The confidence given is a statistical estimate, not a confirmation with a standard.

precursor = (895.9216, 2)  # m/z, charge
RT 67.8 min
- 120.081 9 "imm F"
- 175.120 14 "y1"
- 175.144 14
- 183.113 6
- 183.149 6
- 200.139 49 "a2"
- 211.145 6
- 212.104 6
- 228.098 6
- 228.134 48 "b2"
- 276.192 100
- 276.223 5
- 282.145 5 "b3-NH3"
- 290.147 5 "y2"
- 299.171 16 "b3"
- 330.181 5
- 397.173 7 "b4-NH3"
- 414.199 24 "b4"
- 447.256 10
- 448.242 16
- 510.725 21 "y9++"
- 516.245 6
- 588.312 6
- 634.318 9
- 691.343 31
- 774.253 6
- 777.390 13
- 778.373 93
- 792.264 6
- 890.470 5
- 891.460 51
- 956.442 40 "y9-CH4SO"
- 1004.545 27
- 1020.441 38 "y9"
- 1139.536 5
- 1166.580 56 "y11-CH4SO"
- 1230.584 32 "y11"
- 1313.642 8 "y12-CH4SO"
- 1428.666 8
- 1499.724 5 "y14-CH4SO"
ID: NLADFPLPGAM[Oxidation]TQEDR - good, 90%
Monoisotopic mass: 1789.8305 Da
Precursor error: -1.0 ppm
Share of listed intensity explained: 46%
Stretches of unproven order: N1-L2, P6-L7, P8-E14

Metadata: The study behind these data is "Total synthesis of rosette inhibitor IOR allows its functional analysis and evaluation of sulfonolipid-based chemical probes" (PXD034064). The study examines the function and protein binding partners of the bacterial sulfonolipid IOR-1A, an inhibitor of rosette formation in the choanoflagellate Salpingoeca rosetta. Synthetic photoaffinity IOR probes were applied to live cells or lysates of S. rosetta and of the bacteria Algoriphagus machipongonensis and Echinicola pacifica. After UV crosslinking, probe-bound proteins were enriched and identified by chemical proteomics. The digest was prepared with trypsin.